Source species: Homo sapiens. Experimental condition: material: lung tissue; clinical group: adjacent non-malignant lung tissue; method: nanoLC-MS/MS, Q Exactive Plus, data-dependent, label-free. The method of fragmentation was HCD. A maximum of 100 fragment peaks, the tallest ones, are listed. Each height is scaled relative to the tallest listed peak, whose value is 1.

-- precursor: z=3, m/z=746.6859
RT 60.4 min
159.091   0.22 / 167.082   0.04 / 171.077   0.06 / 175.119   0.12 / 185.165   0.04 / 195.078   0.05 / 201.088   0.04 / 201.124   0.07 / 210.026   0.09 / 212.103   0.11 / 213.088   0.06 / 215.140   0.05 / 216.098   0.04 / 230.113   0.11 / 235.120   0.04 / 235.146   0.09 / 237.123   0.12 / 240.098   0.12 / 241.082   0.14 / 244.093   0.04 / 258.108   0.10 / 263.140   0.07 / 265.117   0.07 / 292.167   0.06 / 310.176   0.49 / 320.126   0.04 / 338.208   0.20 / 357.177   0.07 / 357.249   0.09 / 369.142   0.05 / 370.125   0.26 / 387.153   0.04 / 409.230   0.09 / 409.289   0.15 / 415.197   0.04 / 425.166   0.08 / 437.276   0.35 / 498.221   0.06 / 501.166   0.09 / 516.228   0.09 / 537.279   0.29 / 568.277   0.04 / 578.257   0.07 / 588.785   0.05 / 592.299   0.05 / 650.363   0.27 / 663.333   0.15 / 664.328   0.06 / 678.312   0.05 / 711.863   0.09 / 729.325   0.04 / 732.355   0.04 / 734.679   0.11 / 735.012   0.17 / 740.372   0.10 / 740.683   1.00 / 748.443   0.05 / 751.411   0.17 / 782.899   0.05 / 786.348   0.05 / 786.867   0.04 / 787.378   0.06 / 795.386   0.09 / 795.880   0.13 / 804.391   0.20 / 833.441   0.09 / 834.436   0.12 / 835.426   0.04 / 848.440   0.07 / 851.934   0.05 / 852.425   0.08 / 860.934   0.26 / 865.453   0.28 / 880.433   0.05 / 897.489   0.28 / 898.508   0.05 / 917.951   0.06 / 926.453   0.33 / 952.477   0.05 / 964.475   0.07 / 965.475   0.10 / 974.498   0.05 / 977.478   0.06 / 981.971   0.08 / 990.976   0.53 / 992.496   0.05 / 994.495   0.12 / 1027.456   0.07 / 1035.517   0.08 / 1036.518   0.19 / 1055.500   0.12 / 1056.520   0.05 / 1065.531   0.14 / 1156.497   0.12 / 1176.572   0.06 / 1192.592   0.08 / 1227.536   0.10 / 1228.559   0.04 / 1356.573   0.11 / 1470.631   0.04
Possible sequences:
- QEEMLQREEAENTLQSFR: 0.99
Theoretical neutral mass: 2237.0383 Da | Protein match: Vimentin (VIM, P08670) | Position in protein: 190-207 | Neutral mass: 2237.036 Da | Order not shown by the fragments: Q6-E9, Q15-F17
Assignments:
y1+	175.119
int. EA	201.088
int. TL	215.140
int. NT	216.098
a2+	230.113
b2-H2O+	240.098
b2-NH3+	241.082
int. EN	244.093
b2+	258.108
b3-H2O+	369.142
b3-NH3+	370.125
b3+	387.153
int. REE	415.197
b4-NH3+	501.166
y4+	537.279
b9-H2O++	578.257
y10-H2O++	588.785
y5+	650.363
precursor-H2O+++	740.683
y6+	751.411
y13-H2O++	795.386
y13-NH3++	795.880
y13++	804.391
y14-H2O++	851.934
y14-NH3++	852.425
y14++	860.934
y7+	865.453
y15-NH3++	917.951
y15++	926.453
y8-NH3+	977.478
y16-H2O++	981.971
y16++	990.976
y8+	994.495
b8-NH3+	1027.456
y17++	1055.500
y9+	1065.531
b9-NH3+	1156.497
y10-H2O+	1176.572
b10-NH3+	1227.536
b11-NH3+	1356.573
b12-NH3+	1470.631